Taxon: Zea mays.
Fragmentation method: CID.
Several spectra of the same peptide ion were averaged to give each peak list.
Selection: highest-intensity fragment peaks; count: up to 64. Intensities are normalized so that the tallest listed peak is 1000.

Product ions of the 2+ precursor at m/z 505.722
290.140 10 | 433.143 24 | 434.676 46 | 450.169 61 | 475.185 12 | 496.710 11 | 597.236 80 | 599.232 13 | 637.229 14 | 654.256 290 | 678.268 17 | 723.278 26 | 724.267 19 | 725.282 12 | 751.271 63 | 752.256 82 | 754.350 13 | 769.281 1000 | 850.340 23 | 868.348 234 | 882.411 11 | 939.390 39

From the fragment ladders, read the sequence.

A precursor at m/z 505.722 with charge 2+ means a neutral mass of 1009.429 Da.

y series from the C-terminal end, starting value H2O + H+ (19.018):
y2 290.140: +271.122 = a gap, perhaps D + R
y? 450.169: +160.029 = a gap, perhaps C + G
y? 597.236: +147.067 = F
y? 654.256: +57.020 = G
y? 769.281: +115.025 = tentatively D
y? 868.348: +99.067 = V
y? 939.390: +71.042 = A
Whole peptide (MH+) minus the last y ion: 71.05 = A

That gives AAV<gap 115.025>GF<gap 160.029><gap 271.122>; these steps do not settle the rest.

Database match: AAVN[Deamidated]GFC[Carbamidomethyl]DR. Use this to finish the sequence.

N[Deamidated] accounts for the 115.025 gap (calc. 115.027).
C[Carbamidomethyl] accounts for the 160.029 gap (calc. 160.031).
DR accounts for the 271.122 gap (calc. 271.128).
Its calculated mass is 1009.429 Da, and the precursor gives 1009.429.

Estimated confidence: secure
Explained peaks: 290.140 (y2), 433.143 (y3-17), 434.676 (y7^2+), 450.169 (y3), 496.710 (parent-18^2+), 597.236 (y4), 637.229 (y5-17), 654.256 (y5), 751.271 (y6-18), 752.256 (y6-17), 769.281 (y6), 850.340 (y7-18), 868.348 (y7), 939.390 (y8)